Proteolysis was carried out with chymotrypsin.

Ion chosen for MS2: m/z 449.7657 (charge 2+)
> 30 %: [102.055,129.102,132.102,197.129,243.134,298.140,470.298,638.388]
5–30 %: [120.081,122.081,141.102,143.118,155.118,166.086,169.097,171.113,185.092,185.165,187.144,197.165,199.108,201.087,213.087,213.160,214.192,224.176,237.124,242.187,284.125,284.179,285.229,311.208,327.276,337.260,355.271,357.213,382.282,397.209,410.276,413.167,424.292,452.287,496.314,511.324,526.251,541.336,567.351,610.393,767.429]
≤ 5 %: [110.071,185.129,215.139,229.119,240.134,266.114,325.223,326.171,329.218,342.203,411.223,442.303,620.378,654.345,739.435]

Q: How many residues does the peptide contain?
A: It contains 8 residues.

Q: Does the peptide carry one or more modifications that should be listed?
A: No reportable modification.

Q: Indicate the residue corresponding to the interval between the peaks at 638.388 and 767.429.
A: For a gap of 129.041, the match is glutamate (E), with residue mass 129.043.

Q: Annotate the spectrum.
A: y1 +L 132.102, b2 +KI 242.187, b3 +I 355.271, b4 +D 470.298, b5 +P 567.351, b5^2 284.179, b6 +A 638.388, b7 +E 767.429, y2-18 243.134, y4-18 411.223, y5-18 526.251, b2-18 224.176, b3-18 337.260, b4-18 452.287, b6-18 620.378, a2 214.192, a3 327.276, a4 442.303, a6 610.393, a7 739.435, int PA-28 141.102, int PA 169.097, int DP-28 185.092, int AE 201.087, int DP 213.087, int ID 229.119, int DPA 284.125, int PAE 298.140, int IDP 326.171, int IID 342.203, int IDPA 397.209, int DPAE 413.167, imm. E 102.055

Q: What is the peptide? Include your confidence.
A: KIIDPAEL [99%]

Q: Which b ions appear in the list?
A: b2, b3, b4, b5, b6 and b7.